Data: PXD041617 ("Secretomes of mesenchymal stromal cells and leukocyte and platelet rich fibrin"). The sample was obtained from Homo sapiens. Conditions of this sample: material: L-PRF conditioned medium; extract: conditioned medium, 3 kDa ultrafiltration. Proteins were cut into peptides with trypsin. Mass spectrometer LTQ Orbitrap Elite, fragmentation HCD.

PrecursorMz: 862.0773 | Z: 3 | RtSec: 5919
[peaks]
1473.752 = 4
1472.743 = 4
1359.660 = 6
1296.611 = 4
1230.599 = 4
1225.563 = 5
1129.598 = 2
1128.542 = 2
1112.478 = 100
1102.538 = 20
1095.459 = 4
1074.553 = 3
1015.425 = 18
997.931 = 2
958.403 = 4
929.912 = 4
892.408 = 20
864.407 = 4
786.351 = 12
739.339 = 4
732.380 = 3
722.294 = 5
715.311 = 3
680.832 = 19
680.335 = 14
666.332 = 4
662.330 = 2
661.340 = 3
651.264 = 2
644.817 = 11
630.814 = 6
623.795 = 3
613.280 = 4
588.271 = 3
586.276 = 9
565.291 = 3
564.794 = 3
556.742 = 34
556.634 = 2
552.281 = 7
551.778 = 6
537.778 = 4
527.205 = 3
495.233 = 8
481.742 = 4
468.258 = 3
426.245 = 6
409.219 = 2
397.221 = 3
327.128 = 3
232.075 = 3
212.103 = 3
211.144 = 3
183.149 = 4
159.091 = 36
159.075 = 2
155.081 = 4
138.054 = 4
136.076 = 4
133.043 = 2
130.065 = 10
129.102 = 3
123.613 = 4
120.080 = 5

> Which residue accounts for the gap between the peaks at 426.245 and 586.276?
The step is 160.031; cysteine (C) with carbamidomethylation has residue mass 160.031 and matches it.

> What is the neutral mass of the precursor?
Result 2583.210 Da; calc: (m/z − 1.00728) × 3.

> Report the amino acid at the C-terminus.
R = arginine.

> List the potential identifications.
C[Carbamidomethyl]AGPGAHAGLPLWALPGGDAEC[Carbamidomethyl]PGPR
P(correct): 99%

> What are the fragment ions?
* 426.245 = y4
* 586.276 = y5
* 715.311 = y6
* 786.351 = y7
* 958.403 = y9
* 1015.425 = y10
* 1112.478 = y11
* 556.742 = y11^2+
* 1225.563 = y12
* 613.280 = y12^2+
* 1296.611 = y13
* 232.075 = b2
* 651.264 = b7
* 722.294 = b8
* 892.408 = b10
* 495.233 = b11^2+
* 1102.538 = b12
* 551.778 = b12^2+
* 644.817 = b13^2+
* 1359.660 = b14
* 680.335 = b14^2+
* 1472.743 = b15
* 409.219 = y4-NH3
* 1095.459 = y11-NH3
* 133.043 = a1
* 864.407 = a10
* 1074.553 = a12
* 155.081 = internal GP
* 183.149 = internal LP-CO
* 211.144 = internal LP
* 212.103 = internal GPG
* 327.128 = internal PGGD
* 397.221 = internal PLW
* 468.258 = internal PLWA
* 527.205 = internal PGGDAE
* 159.091 = immonium W
* 552.281 = b12^2+ 13C
* 680.832 = b14^2+ 13C
* 1473.752 = b15 13C

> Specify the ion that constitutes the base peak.
m/z 1112.478 represents y11, namely the last 11 residues (PGGDAECPGPR), charge 1+.

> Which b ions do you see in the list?
b2, b7, b8, b10, b11, b12, b13, b14 and b15.

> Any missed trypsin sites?
None.

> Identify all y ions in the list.
y4, y5, y6, y7, y9, y10, y11, y12 and y13.